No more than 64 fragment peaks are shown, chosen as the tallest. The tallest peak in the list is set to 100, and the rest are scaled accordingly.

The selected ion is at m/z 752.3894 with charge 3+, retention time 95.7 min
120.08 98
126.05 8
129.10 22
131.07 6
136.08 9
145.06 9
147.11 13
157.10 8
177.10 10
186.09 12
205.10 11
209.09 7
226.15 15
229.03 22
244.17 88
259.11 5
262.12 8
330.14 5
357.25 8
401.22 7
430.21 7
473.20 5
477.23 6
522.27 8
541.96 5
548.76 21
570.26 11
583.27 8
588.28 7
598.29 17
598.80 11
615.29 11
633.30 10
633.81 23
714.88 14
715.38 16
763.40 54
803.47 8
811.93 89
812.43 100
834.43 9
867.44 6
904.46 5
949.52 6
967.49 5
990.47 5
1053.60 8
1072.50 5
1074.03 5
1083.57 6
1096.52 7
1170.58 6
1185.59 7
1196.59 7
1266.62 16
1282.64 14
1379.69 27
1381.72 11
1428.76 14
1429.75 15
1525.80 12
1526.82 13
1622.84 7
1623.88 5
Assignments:
120.08 → F immonium
129.10 → a2
136.08 → Y immonium
145.06 → int. GS
147.11 → y1
157.10 → b2
177.10 → int. GF-CO
186.09 → int. GQ
205.10 → int. GF
226.15 → y2-H2O
244.17 → y2
262.12 → int. GFG
330.14 → int. GSGQ
357.25 → y3
430.21 → b5-H2O
473.20 → int. PPYD
570.26 → int. PPPYD
615.29 → b7-H2O
633.30 → b7
714.88 → y12(2+)
715.38 → y12(2+) iso1
763.40 → y13(2+)
803.47 → y7
811.93 → y14(2+)
812.43 → y14(2+) iso1
867.44 → y15-NH3(2+)
904.46 → y16(2+)
967.49 → y18-H2O(2+)
1053.60 → y9
1428.76 → y12
1429.75 → y12 iso1
1525.80 → y13
1622.84 → y14
First choice: VGFGSGQPPPYDHLFEVALPK
Probability: 99%
Mods: none
Molecular formula: C107H155N25O29
Theoretical neutral mass: 2254.1423 Da
Precursor mass error: +1.8 ppm
Explained intensity: 70%
Bond coverage: 10 of 20
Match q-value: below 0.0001
Protein match: Hamartin (TSC1, Q92574)
Taxon: Homo sapiens
Measured neutral mass: 2254.146 Da

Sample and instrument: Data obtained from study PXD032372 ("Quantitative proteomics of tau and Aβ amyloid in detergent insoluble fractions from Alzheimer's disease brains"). Source organism: Homo sapiens. Experimental condition: material: frontal cortex; clinical group: Alzheimer's disease. Proteins were digested with trypsin. The fragmentation method was HCD, and the measurements were made on Orbitrap Eclipse.